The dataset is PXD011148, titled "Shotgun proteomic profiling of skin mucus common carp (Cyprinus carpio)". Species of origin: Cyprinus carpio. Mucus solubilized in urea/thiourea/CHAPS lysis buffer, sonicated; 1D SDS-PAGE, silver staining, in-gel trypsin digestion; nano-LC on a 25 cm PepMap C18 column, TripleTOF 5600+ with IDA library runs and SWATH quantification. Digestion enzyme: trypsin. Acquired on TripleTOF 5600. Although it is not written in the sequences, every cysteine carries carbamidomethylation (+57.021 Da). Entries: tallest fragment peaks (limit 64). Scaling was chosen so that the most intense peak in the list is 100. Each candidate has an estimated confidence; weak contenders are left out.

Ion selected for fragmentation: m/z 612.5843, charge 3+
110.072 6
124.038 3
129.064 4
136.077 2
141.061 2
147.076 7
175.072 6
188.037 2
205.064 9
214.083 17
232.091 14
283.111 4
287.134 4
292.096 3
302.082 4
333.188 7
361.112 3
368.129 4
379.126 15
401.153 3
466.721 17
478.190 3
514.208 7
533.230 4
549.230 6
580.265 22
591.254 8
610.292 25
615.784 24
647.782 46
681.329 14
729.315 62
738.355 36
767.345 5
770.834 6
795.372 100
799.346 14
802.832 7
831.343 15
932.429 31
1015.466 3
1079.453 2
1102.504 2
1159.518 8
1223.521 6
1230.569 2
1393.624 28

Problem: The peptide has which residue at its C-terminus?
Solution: R = arginine.

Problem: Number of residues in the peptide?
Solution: A total of 19 residues.

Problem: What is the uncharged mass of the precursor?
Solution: 1834.731 Da, calculated as (m/z − 1.00728) × 3.

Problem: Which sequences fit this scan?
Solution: SSGM(+15.99)YAGSM(+15.99)HGGAGGYGTR (high, 99%)

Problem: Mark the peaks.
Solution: 110.072 = H immonium, 129.064 = int. AG, 136.077 = Y immonium, 147.076 = a2, 175.072 = b2, 205.064 = int. GM(+15.99), 214.083 = b3-H2O, 232.091 = b3, 292.096 = int. SGM(+15.99), 333.188 = y3, 361.112 = b4-H2O, 368.129 = int. GM(+15.99)Y, 379.126 = b4, 466.721 = y10++, 478.190 = b5-CH4SO, 549.230 = b6-CH4SO, 591.254 = parent-CH4SO+++, 610.292 = y6, 615.784 = y14-CH4SO++, 647.782 = y14++, 681.329 = y7, 729.315 = y15++, 738.355 = y8, 770.834 = y16-CH4SO++, 795.372 = y9, 799.346 = y17-CH4SO++, 802.832 = y16++, 831.343 = y17++, 932.429 = y10, 1015.466 = y11-CH4SO, 1079.453 = y11, 1102.504 = y12-CH4SO, 1159.518 = y13-CH4SO, 1223.521 = y13, 1393.624 = y15-CH4SO

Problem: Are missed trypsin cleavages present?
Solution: None were missed.

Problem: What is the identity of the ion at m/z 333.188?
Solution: The annotation at m/z 333.188 is y3, which stands for the last 3 residues (GTR), charge 1+.

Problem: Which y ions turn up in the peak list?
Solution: y3, y6, y7, y8, y9, y10, y11, y13, y14, y15, y16 and y17.

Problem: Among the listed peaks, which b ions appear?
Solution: b2, b3 and b4.